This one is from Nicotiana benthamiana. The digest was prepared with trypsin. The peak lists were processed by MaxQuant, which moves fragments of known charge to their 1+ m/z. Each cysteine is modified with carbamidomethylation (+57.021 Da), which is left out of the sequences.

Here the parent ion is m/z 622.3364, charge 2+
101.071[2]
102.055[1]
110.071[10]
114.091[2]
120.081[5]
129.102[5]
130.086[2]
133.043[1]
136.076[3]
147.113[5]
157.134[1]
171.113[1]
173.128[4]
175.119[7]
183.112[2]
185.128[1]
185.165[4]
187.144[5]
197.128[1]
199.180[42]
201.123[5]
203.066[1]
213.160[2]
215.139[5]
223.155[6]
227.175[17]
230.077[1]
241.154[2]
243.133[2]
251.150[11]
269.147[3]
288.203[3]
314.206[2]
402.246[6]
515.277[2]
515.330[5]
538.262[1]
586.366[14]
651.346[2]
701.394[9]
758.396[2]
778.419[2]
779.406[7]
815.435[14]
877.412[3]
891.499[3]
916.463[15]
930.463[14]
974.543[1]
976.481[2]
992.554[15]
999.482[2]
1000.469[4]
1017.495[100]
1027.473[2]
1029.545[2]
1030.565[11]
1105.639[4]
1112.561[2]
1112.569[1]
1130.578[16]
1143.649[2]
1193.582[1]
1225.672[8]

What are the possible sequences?
ILSDNDALNLR
Probability: 99%

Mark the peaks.
157.13 [AL-CO internal], 173.13 [LS-CO internal], 175.12 [y1], 183.11 [LS-H2O internal], 185.13 [AL internal], 199.18 [a2], 201.12 [LS internal], 203.07 [SD internal], 227.18 [b2], 230.08 [DN internal], 288.20 [y2], 314.21 [b3], 402.25 [y3], 515.33 [y4], 586.37 [y5], 701.39 [y6], 815.44 [y7], 930.46 [y8], 999.48 [y9-H2O], 1000.47 [y9-NH3], 1017.50 [y9], 1112.57 [y10-H2O], 1130.58 [y10]

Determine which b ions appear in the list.
b2 and b3.

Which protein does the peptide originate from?
L-cysteine desulfhydrase (LOC104215557, A0A1U7V695, Nicotiana sylvestris), residues 374 to 384; the same sequence is also encoded elsewhere (other genes: 1).